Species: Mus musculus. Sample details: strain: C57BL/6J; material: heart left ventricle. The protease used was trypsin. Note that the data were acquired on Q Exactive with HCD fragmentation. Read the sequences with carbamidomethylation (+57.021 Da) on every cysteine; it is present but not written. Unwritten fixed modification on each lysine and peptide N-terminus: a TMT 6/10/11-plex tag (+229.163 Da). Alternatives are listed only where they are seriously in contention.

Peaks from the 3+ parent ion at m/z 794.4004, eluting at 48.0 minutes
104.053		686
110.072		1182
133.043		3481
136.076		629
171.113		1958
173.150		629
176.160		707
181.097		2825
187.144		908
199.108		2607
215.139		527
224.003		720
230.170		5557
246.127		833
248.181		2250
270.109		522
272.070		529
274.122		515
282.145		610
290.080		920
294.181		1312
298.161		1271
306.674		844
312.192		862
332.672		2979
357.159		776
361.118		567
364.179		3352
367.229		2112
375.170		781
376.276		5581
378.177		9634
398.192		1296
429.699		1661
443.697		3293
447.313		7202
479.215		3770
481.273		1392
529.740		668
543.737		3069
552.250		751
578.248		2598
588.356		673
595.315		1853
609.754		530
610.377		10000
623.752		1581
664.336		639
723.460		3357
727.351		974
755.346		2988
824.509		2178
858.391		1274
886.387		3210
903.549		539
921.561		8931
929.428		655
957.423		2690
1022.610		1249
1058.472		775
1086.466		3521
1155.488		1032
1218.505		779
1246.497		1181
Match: HNNCMAECLTPTIYAK
Reliability: 99%
Elemental formula: C96[13C]8H167N25[15N]2O30S3; Share of listed intensity explained: 83%; Cleavages seen: 15 of 15; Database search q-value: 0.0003; Precursor neutral mass: 2380.179 Da; Residues the ladder does not order: none
Peak annotations: y(1) at 376.276 | y(2) at 447.313 | y(3) at 610.377 | y(4) at 723.460 | y(5) at 824.509 | y(6) at 921.561 | y(7) at 1022.610 | b(1) at 367.229 | b(2) at 481.273 | b(3) at 595.315 | b(3)++ at 298.161 | b(4) at 755.346 | b(4)++ at 378.177 | b(5) at 886.387 | b(5)++ at 443.697 | b(6) at 957.423 | b(6)++ at 479.215 | b(7) at 1086.466 | b(7)++ at 543.737 | b(8) at 1246.497 | b(8)++ at 623.752 | y(6)-H2O at 903.549 | a(4) at 727.351 | a(5) at 858.391 | a(6) at 929.428 | a(7) at 1058.472 | a(8) at 1218.505 | internal TP-CO at 171.113 | internal TP-H2O at 181.097 | internal LT-CO at 187.144 | internal TP at 199.108 | internal LT at 215.139 | internal CL-CO at 246.127 | internal EC-H2O at 272.070 | internal CL at 274.122 | internal EC at 290.080 | internal LTP-H2O at 294.181 | internal LTP at 312.192 | internal CLT-H2O at 357.159 | internal AEC at 361.118 | internal CLT at 375.170 | immonium M at 104.053 | immonium H at 110.072 | immonium C(cam) at 133.043 | immonium Y at 136.076 | cleaved tag at 230.170